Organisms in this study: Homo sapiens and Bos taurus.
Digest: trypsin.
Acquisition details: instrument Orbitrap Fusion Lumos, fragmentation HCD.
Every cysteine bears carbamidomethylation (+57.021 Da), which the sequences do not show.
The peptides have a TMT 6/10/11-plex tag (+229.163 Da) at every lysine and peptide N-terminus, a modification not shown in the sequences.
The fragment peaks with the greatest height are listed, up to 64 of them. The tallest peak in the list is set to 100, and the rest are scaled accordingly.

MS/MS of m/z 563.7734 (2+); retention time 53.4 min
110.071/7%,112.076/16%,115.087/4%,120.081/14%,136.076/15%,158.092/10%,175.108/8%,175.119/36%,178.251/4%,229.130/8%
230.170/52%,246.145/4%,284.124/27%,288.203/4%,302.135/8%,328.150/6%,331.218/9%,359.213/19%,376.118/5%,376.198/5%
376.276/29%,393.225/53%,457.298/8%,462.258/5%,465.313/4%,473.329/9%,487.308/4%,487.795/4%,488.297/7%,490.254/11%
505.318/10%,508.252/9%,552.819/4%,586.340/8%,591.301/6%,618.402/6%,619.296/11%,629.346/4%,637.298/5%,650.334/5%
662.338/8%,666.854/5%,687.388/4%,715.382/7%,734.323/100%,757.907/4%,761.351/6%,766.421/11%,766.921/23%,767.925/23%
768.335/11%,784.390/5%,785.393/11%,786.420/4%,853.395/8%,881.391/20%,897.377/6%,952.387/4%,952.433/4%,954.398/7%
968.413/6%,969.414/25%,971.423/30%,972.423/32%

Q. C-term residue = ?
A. R = arginine.

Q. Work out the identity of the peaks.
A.
y_1 +R	175.12
y_3 +FA	393.23
y_4 +D	508.25
y_5 +E	637.30
y_6 +M	768.34
b_1 +E	359.21
b_2 +M	490.25
b_3 +E	619.30
b_4 +D	734.32
b_5 +F	881.39
b_6 +A	952.43
y_1-NH3	158.09
y_2-NH3	229.13
y_3-NH3	376.20
a_1	331.22
a_2	462.26
a_3	591.30
a_5	853.40
MED internal	376.12
Imm-F	120.08
tag ion	230.17

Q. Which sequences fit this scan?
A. EMEDFAR
Estimated probability: 99%
Alternative assignments: n/a

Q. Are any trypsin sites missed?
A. None were missed.

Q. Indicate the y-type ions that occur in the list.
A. y1, y3, y4, y5 and y6.